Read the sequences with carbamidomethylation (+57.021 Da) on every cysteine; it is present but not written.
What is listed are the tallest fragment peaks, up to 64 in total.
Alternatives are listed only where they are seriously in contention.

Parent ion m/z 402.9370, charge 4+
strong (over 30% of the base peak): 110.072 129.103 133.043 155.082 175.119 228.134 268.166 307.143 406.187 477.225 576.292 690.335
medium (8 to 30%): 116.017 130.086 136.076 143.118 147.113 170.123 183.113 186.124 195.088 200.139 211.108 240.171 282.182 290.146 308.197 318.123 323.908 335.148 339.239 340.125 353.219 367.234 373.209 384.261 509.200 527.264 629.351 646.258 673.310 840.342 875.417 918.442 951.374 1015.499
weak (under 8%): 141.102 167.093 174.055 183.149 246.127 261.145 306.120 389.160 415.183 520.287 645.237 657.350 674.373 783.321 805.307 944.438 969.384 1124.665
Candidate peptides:
- PGIVCIEGHHSDCK - 0.99
PTMs: only the fixed ones
Chemical formula: C66H105N21O22S2
Monoisotopic mass: 1607.7184 Da
Precursor error: +0.3 ppm
Share of listed intensity explained: 34%
Organism: Spodoptera frugiperda
Annotated peaks: 147.113 -> y1, 307.143 -> y2, 509.200 -> y4, 646.258 -> y5, 783.321 -> y6, 840.342 -> y7, 969.384 -> y8, 155.082 -> b2, 268.166 -> b3, 367.234 -> b4, 527.264 -> b5, 129.103 -> y1-H2O, 130.086 -> y1-NH3, 951.374 -> y8-H2O, 240.171 -> a3, 339.239 -> a4, 340.125 -> HSD internal, 110.072 -> immonium H, 133.043 -> immonium C(cam)

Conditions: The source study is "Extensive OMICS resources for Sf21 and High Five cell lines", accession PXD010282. Organisms in this study: Spodoptera frugiperda and Trichoplusia ni. The proteins underwent trypsin digestion. Peaks come from MaxQuant's processed lists, in which most multiply charged fragments are given as 1+.